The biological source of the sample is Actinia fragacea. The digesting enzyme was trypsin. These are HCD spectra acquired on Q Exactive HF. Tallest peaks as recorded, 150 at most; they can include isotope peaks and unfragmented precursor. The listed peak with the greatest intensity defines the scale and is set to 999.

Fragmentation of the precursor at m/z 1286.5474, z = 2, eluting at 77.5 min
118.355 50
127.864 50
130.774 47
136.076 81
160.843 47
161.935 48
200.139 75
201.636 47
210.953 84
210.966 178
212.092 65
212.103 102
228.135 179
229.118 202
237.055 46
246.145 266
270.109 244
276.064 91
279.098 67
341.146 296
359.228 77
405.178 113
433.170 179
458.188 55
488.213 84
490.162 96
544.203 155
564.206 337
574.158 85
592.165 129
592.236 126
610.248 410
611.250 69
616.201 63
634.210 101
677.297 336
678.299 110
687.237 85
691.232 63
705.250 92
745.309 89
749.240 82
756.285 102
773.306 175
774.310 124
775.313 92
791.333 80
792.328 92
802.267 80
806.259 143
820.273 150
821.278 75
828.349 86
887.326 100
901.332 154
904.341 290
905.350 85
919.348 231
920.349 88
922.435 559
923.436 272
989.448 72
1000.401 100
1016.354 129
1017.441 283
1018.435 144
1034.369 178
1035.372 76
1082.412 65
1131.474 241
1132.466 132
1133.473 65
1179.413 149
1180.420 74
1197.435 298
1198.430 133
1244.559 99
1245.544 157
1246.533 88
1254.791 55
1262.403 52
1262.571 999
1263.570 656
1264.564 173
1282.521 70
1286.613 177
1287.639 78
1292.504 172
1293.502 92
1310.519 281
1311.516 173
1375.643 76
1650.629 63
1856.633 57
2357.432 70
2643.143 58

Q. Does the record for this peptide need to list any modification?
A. Yes, carbamidomethylation on C7.

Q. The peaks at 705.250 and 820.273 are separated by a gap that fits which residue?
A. For a gap of 115.023, the match is aspartate (D), with residue mass 115.027.

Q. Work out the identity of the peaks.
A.
mz,ion
136.08,immonium Y
212.10,int PN
228.14,y2-H2O
229.12,b2
246.15,y2
270.11,int PGD
276.06,int C(+57.02)D
279.10,int DY
341.15,int PNE
359.23,y3
433.17,int PGDY
458.19,b5
490.16,int C(+57.02)DVD
610.25,int PNEPGD
611.25,int PNEPGD iso1
677.30,int PGDYMI
678.30,int PGDYMI iso1
687.24,b7-H2O
705.25,b7
802.27,b8-H2O
820.27,b8
821.28,b8 iso1
901.33,b9-H2O
919.35,b9
920.35,b9 iso1
922.44,y8
923.44,y8 iso1
1016.35,b10-H2O
1034.37,b10
1035.37,b10 iso1
1179.41,b11-H2O
1180.42,b11-H2O iso1
1197.44,b11
1198.43,b11 iso1
1244.56,y11-H2O
1245.54,y11-NH3
1262.57,y11
1263.57,y11 iso1
1264.56,y11 iso2
1282.52,a12
1292.50,b12-H2O
1293.50,b12-H2O iso1
1310.52,b12
1311.52,b12 iso1
1375.64,y12

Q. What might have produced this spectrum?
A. DLGDGSC(+57.02)DVDYIPNEPGDYMINI
Estimated probability: 99%

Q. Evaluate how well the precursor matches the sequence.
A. Theoretical m/z 1286.5463; mass error +0.8 ppm.

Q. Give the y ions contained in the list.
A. y2, y3, y8, y11 and y12.

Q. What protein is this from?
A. Filamin-A-like (LOC116305872, A0A6P8IWE9, Actinia tenebrosa), residues 798 to 820.